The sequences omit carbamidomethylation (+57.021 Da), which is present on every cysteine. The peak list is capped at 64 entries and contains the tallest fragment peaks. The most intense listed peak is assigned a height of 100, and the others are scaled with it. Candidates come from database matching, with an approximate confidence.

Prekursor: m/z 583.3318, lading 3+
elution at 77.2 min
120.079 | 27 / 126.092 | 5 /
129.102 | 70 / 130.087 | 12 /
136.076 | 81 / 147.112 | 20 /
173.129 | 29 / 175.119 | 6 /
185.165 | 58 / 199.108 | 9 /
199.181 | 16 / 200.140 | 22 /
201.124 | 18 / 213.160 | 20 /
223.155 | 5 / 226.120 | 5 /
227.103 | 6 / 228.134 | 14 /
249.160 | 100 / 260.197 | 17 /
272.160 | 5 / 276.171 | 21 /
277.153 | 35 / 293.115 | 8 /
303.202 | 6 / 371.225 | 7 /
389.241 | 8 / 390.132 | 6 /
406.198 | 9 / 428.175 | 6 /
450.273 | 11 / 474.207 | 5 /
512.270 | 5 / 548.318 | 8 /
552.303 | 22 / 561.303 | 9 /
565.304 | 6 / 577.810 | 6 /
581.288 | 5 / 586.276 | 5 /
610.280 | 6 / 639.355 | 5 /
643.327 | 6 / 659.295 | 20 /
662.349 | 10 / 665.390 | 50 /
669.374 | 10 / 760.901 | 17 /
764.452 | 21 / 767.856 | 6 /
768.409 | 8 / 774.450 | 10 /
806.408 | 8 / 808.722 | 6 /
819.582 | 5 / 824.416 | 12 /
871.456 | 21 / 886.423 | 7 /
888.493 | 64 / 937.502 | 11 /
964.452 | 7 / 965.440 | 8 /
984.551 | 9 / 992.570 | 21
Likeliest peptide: LVSDKNVDLVLYELK
ID confidence: 99%
Modified residues: none | Molecular formula: C80H134N18O25 | Calculated monoisotopic mass: 1746.9768 Da | Precursor mass error: -1.8 ppm | Backbone bonds with an ion: 10 of 14 | Protein: AP complex subunit beta (PF3D7_0528100, Q8I3I6) | Position in protein: 347-361 | Order not fixed by the main ion series: L1-V2, S3-K5, N6-V7
Ion assignments: 136.076 Y immonium; 129.102 y1-H2O; 185.165 a2; 665.390 y5; 552.303 y4; 871.456 b8; 992.570 y8; 764.452 y6; 147.112 y1; 213.160 b2; 260.197 y2; 130.087 y1-NH3; 984.551 b9; 406.198 internal LYE; 768.409 y13++; 389.241 y3; 371.225 y3-H2O; 639.355 b6-H2O; 272.160 b5++

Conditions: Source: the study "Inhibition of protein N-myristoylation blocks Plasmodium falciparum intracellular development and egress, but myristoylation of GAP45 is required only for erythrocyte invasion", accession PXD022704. The analysed material came from Plasmodium falciparum 3D7. Saponin-lysed parasites; YnMyr-labelled proteins clicked to AzTB biotin, neutravidin-enriched, reduced, alkylated, on-bead trypsin digested, StageTip desalted; nanoLC C18 50 cm, Q Exactive DDA HCD, label-free quantification. Digestion: trypsin. The spectra were recorded on Q Exactive.